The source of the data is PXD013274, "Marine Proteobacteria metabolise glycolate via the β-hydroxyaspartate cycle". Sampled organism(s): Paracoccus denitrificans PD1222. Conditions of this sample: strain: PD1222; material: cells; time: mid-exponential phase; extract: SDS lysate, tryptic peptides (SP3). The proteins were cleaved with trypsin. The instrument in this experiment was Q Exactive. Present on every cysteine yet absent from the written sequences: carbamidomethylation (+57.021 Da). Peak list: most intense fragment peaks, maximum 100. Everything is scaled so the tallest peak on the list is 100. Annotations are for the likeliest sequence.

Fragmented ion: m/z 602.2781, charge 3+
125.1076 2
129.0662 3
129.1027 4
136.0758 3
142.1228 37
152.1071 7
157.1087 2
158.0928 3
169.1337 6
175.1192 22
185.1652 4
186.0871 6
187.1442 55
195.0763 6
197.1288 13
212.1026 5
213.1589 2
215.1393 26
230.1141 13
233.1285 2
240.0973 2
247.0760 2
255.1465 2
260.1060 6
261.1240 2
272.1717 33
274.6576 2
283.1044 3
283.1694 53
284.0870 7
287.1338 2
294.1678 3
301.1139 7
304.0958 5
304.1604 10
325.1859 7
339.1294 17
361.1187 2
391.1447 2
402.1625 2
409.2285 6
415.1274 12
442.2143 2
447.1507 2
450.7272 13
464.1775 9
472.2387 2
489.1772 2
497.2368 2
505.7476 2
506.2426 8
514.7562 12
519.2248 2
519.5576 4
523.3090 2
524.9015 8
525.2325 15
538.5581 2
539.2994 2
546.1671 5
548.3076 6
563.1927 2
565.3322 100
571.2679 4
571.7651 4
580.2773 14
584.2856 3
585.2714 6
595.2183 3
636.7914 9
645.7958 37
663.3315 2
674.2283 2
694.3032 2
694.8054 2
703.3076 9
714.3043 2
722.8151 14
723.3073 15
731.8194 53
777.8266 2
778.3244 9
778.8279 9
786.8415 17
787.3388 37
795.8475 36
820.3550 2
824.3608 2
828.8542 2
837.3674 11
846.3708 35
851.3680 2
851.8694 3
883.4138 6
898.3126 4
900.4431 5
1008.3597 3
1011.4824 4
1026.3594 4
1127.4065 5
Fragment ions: 175.1192 y1 +R, 272.1717 y2 +P, 565.3322 y4 +HR, 283.1694 y4^2, 900.4431 y7 +GYD, 450.7272 y7^2, 514.7562 y8^2 +Q, 580.2773 y9^2 +M, 645.7958 y10^2 +M, 703.3076 y11^2 +D, 731.8194 y12^2 +G, 795.8475 y13^2 +Q, 846.3708 y14^2 +T, 215.1393 b2 +IT, 157.1087 y1-18, 158.0928 y1-17, 255.1465 y2-17, 548.3076 y4-17, 274.6576 y4-17^2, 663.3315 y5-17, 883.4138 y7-17, 442.2143 y7-17^2, 1011.4824 y8-17, 505.7476 y8-18^2, 506.2426 y8-17^2, 571.2679 y9-18^2, 571.7651 y9-17^2, 636.7914 y10-18^2, 694.3032 y11-18^2, 722.8151 y12-18^2, 723.3073 y12-17^2, 786.8415 y13-18^2, 787.3388 y13-17^2, 837.3674 y14-18^2, 197.1288 b2-18, 325.1859 b3-18, 497.2368 b5-18, 187.1442 a2, 186.0871 int(QG), 212.1026 int(TQ-18), 230.1141 int(TQ), 247.0760 int(DM), 260.1060 int(MQ), 287.1338 int(TQG), 294.1678 int(HR), 301.1139 int(QGD), 304.0958 int(GDM), 391.1447 int(MMQ), 402.1625 int(TQGD), 464.1775 int(QGYD), 136.0758 immonium Y, 694.8054 y11-18^2 M+1
Proposed peptide: ITQGDMMQGYDHRPR
Conf.: 99%
PTMs: none
Calculated monoisotopic mass: 1803.8145 Da
Bond coverage: 11 of 14
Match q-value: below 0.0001
From protein: Uncharacterized protein 2 in cox locus (P08302)
Residues whose order the peaks leave open: G9-D11, H12-R13